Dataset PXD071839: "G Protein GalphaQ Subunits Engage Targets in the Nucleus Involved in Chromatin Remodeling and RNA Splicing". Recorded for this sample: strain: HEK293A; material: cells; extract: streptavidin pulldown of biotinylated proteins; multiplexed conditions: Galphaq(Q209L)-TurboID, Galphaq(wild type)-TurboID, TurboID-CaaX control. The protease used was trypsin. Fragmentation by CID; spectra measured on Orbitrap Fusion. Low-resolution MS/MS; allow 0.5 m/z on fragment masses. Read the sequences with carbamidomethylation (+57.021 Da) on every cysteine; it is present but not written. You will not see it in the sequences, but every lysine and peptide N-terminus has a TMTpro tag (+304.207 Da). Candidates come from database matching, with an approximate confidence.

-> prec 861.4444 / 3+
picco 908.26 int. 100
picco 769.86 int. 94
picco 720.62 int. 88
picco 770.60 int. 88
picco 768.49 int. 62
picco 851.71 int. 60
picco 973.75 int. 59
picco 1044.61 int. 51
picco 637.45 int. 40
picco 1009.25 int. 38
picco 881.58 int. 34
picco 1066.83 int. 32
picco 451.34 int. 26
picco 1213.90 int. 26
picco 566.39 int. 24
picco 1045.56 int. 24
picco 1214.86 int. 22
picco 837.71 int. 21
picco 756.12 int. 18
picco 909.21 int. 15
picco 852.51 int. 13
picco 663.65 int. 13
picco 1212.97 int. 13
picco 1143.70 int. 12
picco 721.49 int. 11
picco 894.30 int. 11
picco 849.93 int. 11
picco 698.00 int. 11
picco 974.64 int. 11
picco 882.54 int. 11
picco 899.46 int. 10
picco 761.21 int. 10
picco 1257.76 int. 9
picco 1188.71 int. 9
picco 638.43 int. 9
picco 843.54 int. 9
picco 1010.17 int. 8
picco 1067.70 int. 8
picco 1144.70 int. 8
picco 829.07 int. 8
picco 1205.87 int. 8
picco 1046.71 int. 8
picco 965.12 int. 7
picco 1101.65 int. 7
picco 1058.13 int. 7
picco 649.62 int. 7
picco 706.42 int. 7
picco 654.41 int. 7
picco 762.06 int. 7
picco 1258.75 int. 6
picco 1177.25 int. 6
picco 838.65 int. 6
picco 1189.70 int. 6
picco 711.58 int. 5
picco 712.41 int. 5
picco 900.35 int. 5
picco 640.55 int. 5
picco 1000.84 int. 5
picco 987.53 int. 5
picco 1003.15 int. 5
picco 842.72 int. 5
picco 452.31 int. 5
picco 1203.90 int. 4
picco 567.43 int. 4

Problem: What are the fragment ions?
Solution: b12²⁺ = 908.26, b10²⁺ = 769.86, b9²⁺ = 720.62, y4 = 768.49, b11²⁺ = 851.71, b13²⁺ = 973.75, y6 = 1044.61, y3 = 637.45, b14²⁺ = 1009.25, y5 = 881.58, b15²⁺ = 1066.83, y1 = 451.34, y2 = 566.39, y6 isotope = 1045.56, b8²⁺ = 663.65, y7 = 1143.70, y9²⁺ = 698.00, y5 isotope = 882.54, y8 = 1257.76, b7 = 1188.71, y3 isotope = 638.43, y7 isotope = 1144.70, b6 = 1101.65, b8-H2O²⁺ = 654.41, y8 isotope = 1258.75, b7 isotope = 1189.70, b5 = 987.53, y1 isotope = 452.31, y2 isotope = 567.43

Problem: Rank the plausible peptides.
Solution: LEYNYNSHNVYIMADK [high]

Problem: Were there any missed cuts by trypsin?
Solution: No missed sites.

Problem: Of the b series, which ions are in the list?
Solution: b5, b6, b7, b8, b9, b10, b11, b12, b13, b14 and b15.

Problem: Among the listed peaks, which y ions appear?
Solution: y1, y2, y3, y4, y5, y6, y7, y8 and y9.